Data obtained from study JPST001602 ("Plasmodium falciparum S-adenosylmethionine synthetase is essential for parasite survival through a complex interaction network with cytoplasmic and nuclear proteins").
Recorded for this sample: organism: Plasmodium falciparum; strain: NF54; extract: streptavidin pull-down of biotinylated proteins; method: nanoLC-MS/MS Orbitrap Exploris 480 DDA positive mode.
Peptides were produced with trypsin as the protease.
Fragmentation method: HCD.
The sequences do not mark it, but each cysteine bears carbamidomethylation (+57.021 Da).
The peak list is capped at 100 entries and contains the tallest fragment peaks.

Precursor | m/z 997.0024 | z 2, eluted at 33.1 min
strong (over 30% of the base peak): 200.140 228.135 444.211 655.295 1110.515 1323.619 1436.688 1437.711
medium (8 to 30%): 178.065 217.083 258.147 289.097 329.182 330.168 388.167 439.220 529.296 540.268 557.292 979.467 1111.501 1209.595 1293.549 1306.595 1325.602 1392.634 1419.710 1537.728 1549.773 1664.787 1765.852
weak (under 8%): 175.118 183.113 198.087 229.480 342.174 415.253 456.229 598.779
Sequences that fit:
1. NITDIINVNNNIDTYEK, secure, 99%
Mods: none
Elemental formula: C85H137N23O32
Theoretical neutral mass: 1991.9800 Da
Intensity explained: 72%
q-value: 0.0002
Order not shown by the fragments: N1-I2, N9-I12, Y15-K17
Peaks accounted for: y3 = 439.220, y4 = 540.268, y5 = 655.295, y9 = 1110.515, y10 = 1209.595, y11 = 1323.619, y12 = 1436.688, y13 = 1549.773, y14 = 1664.787, y15 = 1765.852, b2 = 228.135, b3 = 329.182, b4 = 444.211, b5 = 557.292, y2-18 = 258.147, y11-17 = 1306.595, b14-17 = 1537.728, a2 = 200.140, a5 = 529.296, int(TD) = 217.083, int(ITD) = 330.168